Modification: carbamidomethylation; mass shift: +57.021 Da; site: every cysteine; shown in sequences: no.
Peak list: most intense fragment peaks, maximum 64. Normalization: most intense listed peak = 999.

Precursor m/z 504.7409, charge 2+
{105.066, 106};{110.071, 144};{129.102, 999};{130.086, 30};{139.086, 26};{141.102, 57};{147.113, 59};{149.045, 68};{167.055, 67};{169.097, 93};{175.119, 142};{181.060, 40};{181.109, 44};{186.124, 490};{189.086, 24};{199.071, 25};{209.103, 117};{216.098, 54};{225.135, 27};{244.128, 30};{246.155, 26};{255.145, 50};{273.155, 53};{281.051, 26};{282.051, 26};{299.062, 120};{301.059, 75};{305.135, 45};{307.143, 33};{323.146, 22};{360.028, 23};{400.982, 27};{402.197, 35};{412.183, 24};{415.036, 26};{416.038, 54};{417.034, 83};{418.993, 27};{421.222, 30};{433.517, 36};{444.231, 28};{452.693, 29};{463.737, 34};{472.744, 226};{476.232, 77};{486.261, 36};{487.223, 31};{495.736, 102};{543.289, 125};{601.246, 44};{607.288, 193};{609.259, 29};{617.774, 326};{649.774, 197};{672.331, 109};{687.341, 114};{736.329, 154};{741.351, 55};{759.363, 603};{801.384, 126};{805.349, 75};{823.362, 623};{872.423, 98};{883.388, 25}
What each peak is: y1+ +R = 175.12; y3+ +VM[Oxidation] = 421.22; y5+ +GE = 607.29; y6+ +E = 736.33; y7+ +S = 823.36; y7++ = 412.18; y8++ +K = 476.23; b2+ +GK = 186.12; b3+ +S = 273.16; b4+ +E = 402.20; y5-CH4SO+ = 543.29; y6-CH4SO+ = 672.33; y7-CH4SO+ = 759.36; y7-H2O+ = 805.35; y8-CH4SO++ = 444.23; b2-NH3+ = 169.10; b3-H2O+ = 255.15; p-CH4SO++ = 472.74; p-H2O++ = 495.74
Peptide call: GKSEGEVM[Oxidation]R
Probability: 0.99
Close rivals: none
Calculated monoisotopic mass: 1007.4706 Da | Backbone bonds with an ion: 6 of 8 | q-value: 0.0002

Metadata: Protein cleavage by trypsin. The instrument was Orbitrap Exploris 480, and the fragmentation method was HCD.